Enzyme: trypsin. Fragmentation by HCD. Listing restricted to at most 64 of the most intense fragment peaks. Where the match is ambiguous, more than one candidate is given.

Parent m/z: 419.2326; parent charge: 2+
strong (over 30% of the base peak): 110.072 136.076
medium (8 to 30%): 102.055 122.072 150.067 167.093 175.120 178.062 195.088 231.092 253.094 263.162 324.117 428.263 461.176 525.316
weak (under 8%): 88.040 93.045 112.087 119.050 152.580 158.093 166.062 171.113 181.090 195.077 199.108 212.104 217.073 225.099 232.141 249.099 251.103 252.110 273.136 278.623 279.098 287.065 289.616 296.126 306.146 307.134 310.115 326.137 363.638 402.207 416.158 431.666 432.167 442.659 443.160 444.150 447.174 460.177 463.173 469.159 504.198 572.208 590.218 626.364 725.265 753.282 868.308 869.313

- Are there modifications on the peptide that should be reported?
  Nope.

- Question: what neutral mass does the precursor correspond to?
  It comes to 836.451 Da, via (m/z − 1.00728) × 2.

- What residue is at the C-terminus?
  Arginine, R.

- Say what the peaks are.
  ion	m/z
y1	175.12
y2	232.14
y4	428.26
y5	525.32
y5++	263.16
y6	626.36
b2	212.10
y1-NH3	158.09
b2-NH3	195.08
b3-NH3	296.13
immonium R-NH3	112.09

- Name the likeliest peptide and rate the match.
  NPTPPVGR (secure, 99%)

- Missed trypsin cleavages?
  Missed cleavages: none.

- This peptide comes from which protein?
  Eukaryotic translation initiation factor 4 gamma 3 isoform X1 (eif4g3b, A0AC58IL91), residues 345 to 352.

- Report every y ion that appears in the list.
  y1, y2, y4, y5 and y6.

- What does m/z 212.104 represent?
  m/z 212.104 = b2; the first 2 residues (NP), charge 1+.